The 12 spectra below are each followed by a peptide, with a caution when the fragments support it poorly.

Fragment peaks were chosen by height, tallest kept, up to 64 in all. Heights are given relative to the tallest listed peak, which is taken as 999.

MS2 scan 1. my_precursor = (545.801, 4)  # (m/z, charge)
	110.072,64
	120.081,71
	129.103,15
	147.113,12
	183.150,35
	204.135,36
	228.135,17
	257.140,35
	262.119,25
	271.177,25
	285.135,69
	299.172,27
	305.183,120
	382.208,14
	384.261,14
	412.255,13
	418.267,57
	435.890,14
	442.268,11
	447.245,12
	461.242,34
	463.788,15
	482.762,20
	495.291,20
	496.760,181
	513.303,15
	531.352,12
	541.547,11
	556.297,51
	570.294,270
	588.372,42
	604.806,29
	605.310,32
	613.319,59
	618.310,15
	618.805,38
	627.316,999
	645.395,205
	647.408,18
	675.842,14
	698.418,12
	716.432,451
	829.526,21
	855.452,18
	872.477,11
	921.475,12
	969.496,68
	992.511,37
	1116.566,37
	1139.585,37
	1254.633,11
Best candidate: HFGLRFYAFNPLAGGLLTGK picked at isotope +1
Posterior probability: 0.90
Modifications: none; Matched intensity: 84%; Backbone bonds with an ion: 14 of 19; Protein's organism: Homo sapiens; Observed mass: 2179.175 Da (M+1 peak); Order taken from the database: H1-F2, G3-Y7
Fragment annotation: imm H (110.072), imm F (120.081), y1-H2O (129.103), y1 (147.113), y2 (204.135), GGL internal (228.135), a2 (257.140), FN internal (262.119), b2 (285.135), LAGG internal (299.172), y3 (305.183), y4 (418.267), b7^2 (461.242), y10^2 (463.788), b8^2 (496.760), y5 (531.352), b9^2 (570.294), y6 (588.372), b10-H2O^2 (618.310), b10-NH3^2 (618.805), b10^2 (627.316), y7 (645.395), b11^2 (675.842), y8-H2O (698.418), y8 (716.432), b7 (921.475), b8 (992.511), b9 (1139.585)

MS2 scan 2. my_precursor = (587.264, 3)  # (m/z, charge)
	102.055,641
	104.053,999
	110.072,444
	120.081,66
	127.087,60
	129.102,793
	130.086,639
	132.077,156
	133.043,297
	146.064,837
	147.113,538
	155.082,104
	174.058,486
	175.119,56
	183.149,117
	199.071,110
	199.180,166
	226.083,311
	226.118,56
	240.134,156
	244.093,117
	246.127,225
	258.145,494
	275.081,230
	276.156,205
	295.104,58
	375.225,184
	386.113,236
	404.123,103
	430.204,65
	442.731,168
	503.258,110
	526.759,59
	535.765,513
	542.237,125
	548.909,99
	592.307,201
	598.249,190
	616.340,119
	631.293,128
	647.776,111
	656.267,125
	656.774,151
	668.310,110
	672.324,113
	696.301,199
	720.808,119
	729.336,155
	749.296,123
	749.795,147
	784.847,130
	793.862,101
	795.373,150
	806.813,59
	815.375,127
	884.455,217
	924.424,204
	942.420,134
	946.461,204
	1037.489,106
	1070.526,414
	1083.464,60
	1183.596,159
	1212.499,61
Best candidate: [Acetyl]-MENC[Carbamidomethyl]LGESRHEVEK
Posterior probability: 0.99
Modifications: acetylation on the N-terminus and carbamidomethylation on C4; Matched intensity: 70%; Backbone bonds with an ion: 9 of 13; Protein's organism: Homo sapiens; Observed mass: 1758.770 Da; Order taken from the database: G6-E7, S8-E11
Fragment annotation: imm E (102.055), imm M (104.053), imm H (110.072), y1-H2O (129.102), y1-NH3 (130.086), imm C(cam) (133.043), a1 (146.064), y1 (147.113), b1 (174.058), EN-H2O internal (226.083), EN internal (244.093), y2-H2O (258.145), NC[Carbamidomethyl] internal (275.081), y2 (276.156), y3 (375.225), ENC[Carbamidomethyl]-H2O internal (386.113), ENC[Carbamidomethyl] internal (404.123), GESR internal (430.204), y7^2 (442.731), y9-H2O^2 (526.759), y9^2 (535.765), y10^2 (592.307), y11^2 (672.324), y12^2 (729.336), y13-H2O^2 (784.847), y13^2 (793.862), y7 (884.455), y9 (1070.526), y10 (1183.596)

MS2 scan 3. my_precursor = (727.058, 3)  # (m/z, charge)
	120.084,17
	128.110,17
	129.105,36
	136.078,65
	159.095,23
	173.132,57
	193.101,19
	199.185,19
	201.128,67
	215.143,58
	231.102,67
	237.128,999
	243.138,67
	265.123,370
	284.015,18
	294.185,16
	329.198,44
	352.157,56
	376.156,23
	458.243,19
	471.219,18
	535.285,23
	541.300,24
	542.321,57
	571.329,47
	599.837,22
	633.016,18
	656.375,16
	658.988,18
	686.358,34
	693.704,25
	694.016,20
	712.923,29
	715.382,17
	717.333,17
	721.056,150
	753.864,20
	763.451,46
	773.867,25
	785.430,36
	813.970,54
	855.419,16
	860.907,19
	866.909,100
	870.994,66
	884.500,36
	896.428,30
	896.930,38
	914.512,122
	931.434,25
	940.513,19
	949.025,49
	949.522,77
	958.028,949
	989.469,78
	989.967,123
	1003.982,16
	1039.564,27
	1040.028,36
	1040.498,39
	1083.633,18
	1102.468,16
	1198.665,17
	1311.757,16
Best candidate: TYSSNTTLLDAKVWR[Deamidated]PLGR
Posterior probability: 0.55
Alternative assignments: TYSSNTTLLDAKVWRPLGR[Deamidated] (confidence 0.35); TYSSN[Deamidated]TTLLDAKVWRPLGR (confidence 0.10)
The peaks do not settle the modification site.
Protein's organism: Homo sapiens; Observed mass: 2178.152 Da
Fragment annotation for the first candidate: imm Y (136.078), a2 (237.128), b2 (265.123), b3 (352.157), y9^2 (542.321), y10^2 (599.837), y11^2 (656.375), y12^2 (712.923), precursor-H2O^3 (721.056), y13^2 (763.451), y6 (785.430), y14^2 (813.970), y15^2 (870.994), y7 (884.500), y16^2 (914.512), y17-H2O^2 (949.025), y17-NH3^2 (949.522), y17^2 (958.028), y18^2 (1039.564), y9 (1083.633), y10 (1198.665), y11 (1311.757)

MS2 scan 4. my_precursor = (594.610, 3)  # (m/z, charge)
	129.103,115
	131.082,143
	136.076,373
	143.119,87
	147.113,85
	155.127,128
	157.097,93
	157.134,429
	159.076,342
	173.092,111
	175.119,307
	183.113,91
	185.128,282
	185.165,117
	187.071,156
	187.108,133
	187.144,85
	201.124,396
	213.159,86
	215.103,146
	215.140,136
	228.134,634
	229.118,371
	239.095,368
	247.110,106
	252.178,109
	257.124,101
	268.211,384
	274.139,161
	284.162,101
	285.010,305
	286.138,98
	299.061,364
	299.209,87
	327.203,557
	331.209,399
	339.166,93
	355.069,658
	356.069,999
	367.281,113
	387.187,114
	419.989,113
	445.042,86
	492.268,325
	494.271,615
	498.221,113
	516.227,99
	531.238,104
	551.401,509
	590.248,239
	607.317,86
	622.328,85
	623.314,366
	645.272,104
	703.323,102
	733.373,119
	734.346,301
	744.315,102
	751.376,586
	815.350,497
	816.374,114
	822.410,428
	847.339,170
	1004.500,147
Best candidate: VDATEESDLAQQ[Deamidated]YGVR
Posterior probability: 0.95
Modifications: deamidation on Q12; Matched intensity: 28%; Backbone bonds with an ion: 12 of 15; Protein's organism: Homo sapiens; Observed mass: 1780.808 Da; Order taken from the database: V1-D2, S7-D8, G14-V15
Fragment annotation: imm Y (136.076), y1 (175.119), a2 (187.108), b2 (215.103), b3 (286.138), y3 (331.209), b4 (387.187), y4 (494.271), b5-H2O (498.221), b5 (516.227), y5 (623.314), b6 (645.272), y6-NH3 (734.346), y6 (751.376), y7 (822.410), b8 (847.339)

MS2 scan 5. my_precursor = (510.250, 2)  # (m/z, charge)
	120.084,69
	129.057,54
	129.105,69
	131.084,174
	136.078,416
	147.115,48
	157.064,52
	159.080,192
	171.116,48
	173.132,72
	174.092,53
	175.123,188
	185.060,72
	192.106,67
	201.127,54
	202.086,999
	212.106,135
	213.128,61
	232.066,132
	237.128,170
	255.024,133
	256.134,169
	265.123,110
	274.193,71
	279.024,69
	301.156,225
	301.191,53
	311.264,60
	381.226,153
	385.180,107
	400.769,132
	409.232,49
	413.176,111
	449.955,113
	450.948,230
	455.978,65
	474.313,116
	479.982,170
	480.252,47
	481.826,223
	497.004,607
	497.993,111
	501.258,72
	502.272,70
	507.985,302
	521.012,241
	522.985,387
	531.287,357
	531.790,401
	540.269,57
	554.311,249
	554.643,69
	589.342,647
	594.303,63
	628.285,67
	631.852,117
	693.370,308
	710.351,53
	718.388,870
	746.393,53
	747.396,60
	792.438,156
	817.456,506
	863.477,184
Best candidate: SNVEDSIVR picked at isotope +1
Posterior probability: 0.90
Modifications: none; Matched intensity: 34%; Backbone bonds with an ion: 6 of 8; Protein's organism: Homo sapiens; Observed mass: 1018.485 Da (M+1 peak); Order taken from the database: S1-N2, S6-I7
Fragment annotation: a2 (174.092), y1 (175.123), b2-NH3 (185.060), b2 (202.086), y2 (274.193), b3 (301.156), y7^2 (409.232), b4-NH3 (413.176), y4 (474.313), precursor-NH3^2 (501.258), y5 (589.342), y6 (718.388), y7 (817.456)

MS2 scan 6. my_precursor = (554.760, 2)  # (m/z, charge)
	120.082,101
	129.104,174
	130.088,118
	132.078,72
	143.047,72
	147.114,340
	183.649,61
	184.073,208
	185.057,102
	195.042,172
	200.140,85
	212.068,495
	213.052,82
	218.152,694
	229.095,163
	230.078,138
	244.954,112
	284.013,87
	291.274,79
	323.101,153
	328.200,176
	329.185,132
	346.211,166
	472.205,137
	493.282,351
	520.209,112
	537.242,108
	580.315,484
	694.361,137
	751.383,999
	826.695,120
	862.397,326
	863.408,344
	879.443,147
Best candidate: N[Deamidated]NQGNSFQAK
Posterior probability: 0.65
Alternative assignments: NN[Deamidated]QGNSFQAK (confidence 0.20); NNQGNSFQAK picked at isotope +1 (confidence 0.10)
Protein's organism: Homo sapiens; Observed mass: 1107.505 Da
Fragment annotation for the first candidate: imm F (120.082), y1-H2O (129.104), y1-NH3 (130.088), y1 (147.114), y2-H2O (200.140), b2-H2O (212.068), b2-NH3 (213.052), y2 (218.152), b2 (230.078), y3-H2O (328.200), y3-NH3 (329.185), y3 (346.211), y4 (493.282), y5 (580.315), y6 (694.361), y7 (751.383), y8 (879.443)

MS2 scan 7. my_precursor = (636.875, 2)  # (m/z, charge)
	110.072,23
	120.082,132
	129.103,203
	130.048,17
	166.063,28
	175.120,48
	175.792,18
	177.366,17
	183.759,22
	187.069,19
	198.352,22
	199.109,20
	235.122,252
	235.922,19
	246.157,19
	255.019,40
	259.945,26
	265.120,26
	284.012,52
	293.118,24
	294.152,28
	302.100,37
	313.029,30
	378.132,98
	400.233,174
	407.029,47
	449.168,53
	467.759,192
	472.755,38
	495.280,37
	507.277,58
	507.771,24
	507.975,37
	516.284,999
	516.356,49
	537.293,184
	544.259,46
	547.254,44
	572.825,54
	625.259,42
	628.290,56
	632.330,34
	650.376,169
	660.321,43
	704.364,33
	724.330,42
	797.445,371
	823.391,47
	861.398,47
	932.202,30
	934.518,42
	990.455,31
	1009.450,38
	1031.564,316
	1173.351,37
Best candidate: KLPHFLHPQR
Posterior probability: 0.99
Modifications: none; Matched intensity: 65%; Backbone bonds with an ion: 8 of 9; Protein's organism: Homo sapiens; Observed mass: 1271.735 Da; Order taken from the database: P8-Q9
Fragment annotation: imm H (110.072), imm F (120.082), y1 (175.120), PH internal (235.122), y3 (400.233), y7^2 (467.759), y8-NH3^2 (507.771), y8^2 (516.284), y4 (537.293), y9^2 (572.825), PHFLH internal (632.330), y5 (650.376), y6 (797.445), y7 (934.518), y8 (1031.564)

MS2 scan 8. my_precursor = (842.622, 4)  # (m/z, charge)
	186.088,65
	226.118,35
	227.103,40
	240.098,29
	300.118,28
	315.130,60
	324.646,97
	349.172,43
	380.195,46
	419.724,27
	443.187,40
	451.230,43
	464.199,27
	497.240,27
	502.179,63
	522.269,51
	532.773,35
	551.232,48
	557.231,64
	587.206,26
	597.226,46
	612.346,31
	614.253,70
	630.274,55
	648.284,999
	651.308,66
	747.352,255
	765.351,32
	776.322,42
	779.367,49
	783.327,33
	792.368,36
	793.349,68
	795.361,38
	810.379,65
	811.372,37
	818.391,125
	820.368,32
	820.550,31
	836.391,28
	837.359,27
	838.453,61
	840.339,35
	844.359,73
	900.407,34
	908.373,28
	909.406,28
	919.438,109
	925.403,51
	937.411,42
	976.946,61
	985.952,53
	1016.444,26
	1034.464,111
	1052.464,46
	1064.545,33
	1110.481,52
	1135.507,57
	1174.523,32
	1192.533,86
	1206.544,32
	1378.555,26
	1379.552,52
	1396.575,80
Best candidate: NAEQNGPVDGQGDNPGPQAAEQGTDTAVPSDSDK picked at isotope +1
Posterior probability: 0.90
Modifications: none; Matched intensity: 77%; Backbone bonds with an ion: 19 of 33; Protein's organism: Homo sapiens; Observed mass: 3366.459 Da (M+1 peak); Order taken from the database: N1-A2, P7-V8, G10-Q11, G12-N14, P15-Q22, S32-K34
Fragment annotation: b2 (186.088), PQ internal (226.118), PSD internal (300.118), b3 (315.130), y6^2 (324.646), y3 (349.172), PGPQ internal (380.195), b4 (443.187), PGPQA internal (451.230), y4 (464.199), PVDGQ internal (497.240), PSDSD internal (502.179), PGPQAA internal (522.269), y5 (551.232), b5 (557.231), b6-NH3 (597.226), b6 (614.253), y6-H2O (630.274), y6 (648.284), y7 (747.352), b8-H2O (792.368), b8-NH3 (793.349), b8 (810.379), y8 (818.391), y18-NH3^2 (900.407), b9-NH3 (908.373), y9 (919.438), b9 (925.403), y20-H2O^2 (976.946), y20^2 (985.952), y10 (1034.464), b11 (1110.481), y11 (1135.507), y12-H2O (1174.523), y12 (1192.533), b14-H2O (1378.555), b14-NH3 (1379.552), b14 (1396.575)

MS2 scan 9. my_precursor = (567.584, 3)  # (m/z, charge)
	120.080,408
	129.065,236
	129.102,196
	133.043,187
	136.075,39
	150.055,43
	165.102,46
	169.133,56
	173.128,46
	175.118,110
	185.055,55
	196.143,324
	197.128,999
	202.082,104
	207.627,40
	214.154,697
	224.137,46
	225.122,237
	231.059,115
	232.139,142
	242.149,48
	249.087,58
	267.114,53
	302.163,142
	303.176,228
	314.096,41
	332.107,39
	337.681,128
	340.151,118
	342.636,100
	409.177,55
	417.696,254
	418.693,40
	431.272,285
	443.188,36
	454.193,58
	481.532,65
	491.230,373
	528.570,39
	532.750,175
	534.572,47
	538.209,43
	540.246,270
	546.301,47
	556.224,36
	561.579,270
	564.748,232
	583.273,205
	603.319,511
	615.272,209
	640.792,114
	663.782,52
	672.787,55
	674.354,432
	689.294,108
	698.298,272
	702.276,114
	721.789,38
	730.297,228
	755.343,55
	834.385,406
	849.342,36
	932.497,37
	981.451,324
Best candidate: QIDDTM[Oxidation]FC[Carbamidomethyl]AGDKAGR
Posterior probability: 0.99
Modifications: oxidation on M6 and carbamidomethylation on C8; Matched intensity: 72%; Backbone bonds with an ion: 13 of 14; Protein's organism: Homo sapiens; Observed mass: 1699.730 Da; Order taken from the database: Q1-I2
Fragment annotation: imm F (120.080), AG internal (129.065), imm C(cam) (133.043), y1 (175.118), y4-NH3^2 (207.627), a2 (214.154), b2-H2O (224.137), b2-NH3 (225.122), DD internal (231.059), y2 (232.139), b2 (242.149), TM[Oxidation] internal (249.087), y6^2 (302.163), y3 (303.176), DDT-H2O internal (314.096), DDT internal (332.107), y7^2 (337.681), b3-NH3 (340.151), y8^2 (417.696), y4 (431.272), b4-H2O (454.193), y9^2 (491.230), y10-CH4SO^2 (532.750), y5 (546.301), b5-NH3 (556.224), precursor-H2O^3 (561.579), y10^2 (564.748), y11-CH4SO^2 (583.273), y6 (603.319), y11^2 (615.272), y12-H2O^2 (663.782), y12^2 (672.787), y7 (674.354), y13-CH4SO^2 (698.298), b6-H2O (702.276), y13-NH3^2 (721.789), y13^2 (730.297), y8 (834.385), b7-H2O (849.342), y9 (981.451)

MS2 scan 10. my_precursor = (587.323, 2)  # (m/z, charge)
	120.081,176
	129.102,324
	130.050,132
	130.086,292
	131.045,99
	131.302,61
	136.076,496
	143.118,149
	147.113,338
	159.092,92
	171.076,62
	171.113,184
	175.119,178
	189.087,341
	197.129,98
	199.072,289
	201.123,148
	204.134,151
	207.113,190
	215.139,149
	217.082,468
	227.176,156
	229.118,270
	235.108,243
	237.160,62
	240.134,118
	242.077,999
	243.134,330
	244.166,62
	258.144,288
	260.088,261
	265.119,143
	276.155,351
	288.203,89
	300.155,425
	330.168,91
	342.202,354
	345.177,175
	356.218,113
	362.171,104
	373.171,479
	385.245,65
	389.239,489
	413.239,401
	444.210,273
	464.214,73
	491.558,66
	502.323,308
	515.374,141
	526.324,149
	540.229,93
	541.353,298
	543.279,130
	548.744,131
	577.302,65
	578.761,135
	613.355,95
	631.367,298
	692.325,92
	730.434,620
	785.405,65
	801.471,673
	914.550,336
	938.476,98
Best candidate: [Carbamyl]-SELAVEILEK
Posterior probability: 0.99
Modifications: carbamylation on the N-terminus; Matched intensity: 65%; Backbone bonds with an ion: 9 of 9; Protein's organism: Homo sapiens; Observed mass: 1172.631 Da; Order taken from the database: none
Fragment annotation: y1-H2O (129.102), y1-NH3 (130.086), b1 (131.045), AV-CO internal (143.118), y1 (147.113), AV internal (171.113), VE-CO internal (201.123), EL-CO internal (215.139), IL internal (227.176), VE internal (229.118), b2-H2O (242.077), EL internal (243.134), y2-H2O (258.144), b2 (260.088), y2 (276.155), AVE internal (300.155), VEI internal (342.202), a3 (345.177), EIL internal (356.218), b3 (373.171), y3 (389.239), ELAV internal (413.239), b4 (444.210), y4 (502.323), b5 (543.279), y5-H2O (613.355), y5 (631.367), y6 (730.434), b7 (785.405), y7 (801.471), y8 (914.550)

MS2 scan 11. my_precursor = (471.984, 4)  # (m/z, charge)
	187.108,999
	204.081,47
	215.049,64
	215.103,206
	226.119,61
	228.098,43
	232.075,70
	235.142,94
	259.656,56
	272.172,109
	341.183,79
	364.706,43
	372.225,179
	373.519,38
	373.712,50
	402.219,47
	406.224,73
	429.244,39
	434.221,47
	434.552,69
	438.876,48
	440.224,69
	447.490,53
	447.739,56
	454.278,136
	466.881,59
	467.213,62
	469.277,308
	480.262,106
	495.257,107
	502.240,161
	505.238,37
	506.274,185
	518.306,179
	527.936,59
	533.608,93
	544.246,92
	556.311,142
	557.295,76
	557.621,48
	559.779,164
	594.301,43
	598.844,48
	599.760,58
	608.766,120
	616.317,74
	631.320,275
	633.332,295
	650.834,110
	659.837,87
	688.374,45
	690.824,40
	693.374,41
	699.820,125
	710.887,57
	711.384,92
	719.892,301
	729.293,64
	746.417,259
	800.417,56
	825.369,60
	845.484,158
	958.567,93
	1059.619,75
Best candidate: DVAC[Carbamidomethyl]GANHTLVLDSQKR picked at isotope +1
Posterior probability: 0.55
Alternative assignments: DVAC[Carbamidomethyl]GAN[Deamidated]HTLVLDSQKR (confidence 0.35)
Either deamidation, or the instrument picked a heavier isotope.
Protein's organism: Homo sapiens; Observed mass: 1883.907 Da (M+1 peak)
Fragment annotation for the first candidate: a2 (187.108), AC[Carbamidomethyl]-CO internal (204.081), b2 (215.103), AC[Carbamidomethyl] internal (232.075), y4^2 (259.656), y6-H2O^2 (364.706), y6^2 (373.712), y13^3 (480.262), y4 (518.306), y14^3 (533.608), y10^2 (598.844), y5 (633.332), y13-H2O^2 (710.887), y13-NH3^2 (711.384), y13^2 (719.892), y6 (746.417), y7 (845.484), y8 (958.567), y9 (1059.619)

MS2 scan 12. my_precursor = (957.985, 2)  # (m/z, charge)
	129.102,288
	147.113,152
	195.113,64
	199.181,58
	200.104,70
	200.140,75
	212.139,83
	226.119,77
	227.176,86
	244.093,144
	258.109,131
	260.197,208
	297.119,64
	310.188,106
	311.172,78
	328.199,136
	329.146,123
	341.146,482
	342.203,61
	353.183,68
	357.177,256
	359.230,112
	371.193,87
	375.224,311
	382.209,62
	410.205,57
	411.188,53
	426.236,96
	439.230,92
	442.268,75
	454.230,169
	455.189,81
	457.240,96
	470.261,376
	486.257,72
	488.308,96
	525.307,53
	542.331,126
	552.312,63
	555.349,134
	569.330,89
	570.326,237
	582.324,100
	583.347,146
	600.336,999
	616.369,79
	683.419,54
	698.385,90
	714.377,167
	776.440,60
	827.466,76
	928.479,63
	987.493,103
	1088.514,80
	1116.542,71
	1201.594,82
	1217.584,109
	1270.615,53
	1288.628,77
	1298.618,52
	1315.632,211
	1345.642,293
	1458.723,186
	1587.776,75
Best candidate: KAQELGATEC[Carbamidomethyl]LNPQDLK
Posterior probability: 0.99
Modifications: carbamidomethylation on C10; Matched intensity: 77%; Backbone bonds with an ion: 14 of 16; Protein's organism: Homo sapiens; Observed mass: 1913.955 Da; Order taken from the database: K1-A2, P13-Q14
Fragment annotation: y1-H2O (129.102), y1 (147.113), AQ internal (200.104), b2 (200.140), PQ internal (226.119), QD internal (244.093), QE internal (258.109), y2 (260.197), b3-H2O (310.188), b3-NH3 (311.172), b3 (328.199), AQE internal (329.146), PQD internal (341.146), QEL-H2O internal (353.183), QDL internal (357.177), QEL internal (371.193), y3 (375.224), b4-H2O (439.230), PQDL internal (454.230), NPQD internal (455.189), b4 (457.240), y4-NH3 (486.257), a5 (542.331), b5-H2O (552.312), b5 (570.326), y5-H2O (582.324), y5 (600.336), b7 (698.385), y6 (714.377), y7 (827.466), b9 (928.479), y8 (987.493), b10 (1088.514), y9 (1116.542), b11 (1201.594), y10 (1217.584), y11-H2O (1270.615), y11 (1288.628), b12-NH3 (1298.618), b12 (1315.632), y12 (1345.642), y13 (1458.723), y14 (1587.776)

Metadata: Biological source: Homo sapiens. Enzymatic digestion was performed using trypsin. Peptides were fragmented with HCD.